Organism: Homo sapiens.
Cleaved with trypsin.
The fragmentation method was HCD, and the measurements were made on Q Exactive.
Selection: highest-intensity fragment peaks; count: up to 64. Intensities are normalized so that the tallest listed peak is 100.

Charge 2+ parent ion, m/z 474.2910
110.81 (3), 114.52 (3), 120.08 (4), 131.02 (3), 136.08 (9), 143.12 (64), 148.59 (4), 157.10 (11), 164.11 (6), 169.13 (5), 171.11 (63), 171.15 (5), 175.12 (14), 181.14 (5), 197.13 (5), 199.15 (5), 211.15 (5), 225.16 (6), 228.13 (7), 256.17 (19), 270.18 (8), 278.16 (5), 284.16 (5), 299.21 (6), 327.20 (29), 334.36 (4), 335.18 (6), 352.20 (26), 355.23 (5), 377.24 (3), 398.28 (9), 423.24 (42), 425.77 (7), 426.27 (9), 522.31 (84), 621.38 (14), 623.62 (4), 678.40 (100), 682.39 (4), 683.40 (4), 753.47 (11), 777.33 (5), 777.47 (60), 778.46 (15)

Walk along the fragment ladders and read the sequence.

With a charge of 2+, the precursor at m/z 474.2910 amounts to 946.567 Da as a neutral molecule.

y ladder, starting at 19.018 for water plus a proton, read from the C-terminus:
y1 181.14: +162.12 = R(+6.02)
y? 352.20: +171.06 = a mass that would fit G + N
y? 423.24: +71.04 = A
y? 522.31: +99.07 = V
y? 621.38: +99.07 = V
y? 678.40: +57.02 = G
y? 777.47: +99.07 = V
What is left from the last y ion to MH+: 170.10 = a mass that would fit A + V, or G + L/I

Reading from the N-terminal end, the b series starts at a proton (1.007):
b2 171.11: +170.10 = a mass that would fit A + V, or G + L/I
b3 270.18: +99.07 = V
b4 327.20: +57.02 = G
b5 426.27: +99.07 = V

These steps get as far as [gap 170.10]VGVVA[gap 171.06]R[+6.0201], leaving the gaps open.

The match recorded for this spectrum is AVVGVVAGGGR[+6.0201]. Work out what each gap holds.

170.10 = AV (calculated 170.106)
171.06 = GGG (calculated 171.064)
Calculated mass 946.566 Da; observed 946.567 Da.

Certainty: 0.99
Ion assignments:
143.12 → a2
157.10 → VG internal
164.11 → y1-NH3
171.11 → b2
171.15 → VV-CO internal
181.14 → y1
199.15 → VV internal
228.13 → VAG internal
256.17 → VVG internal
270.18 → b3
278.16 → y3-NH3
299.21 → a4
327.20 → b4
335.18 → y4-NH3
352.20 → y4
355.23 → VVGV internal
398.28 → a5
423.24 → y5
426.27 → b5
522.31 → y6
621.38 → y7
678.40 → y8
777.47 → y9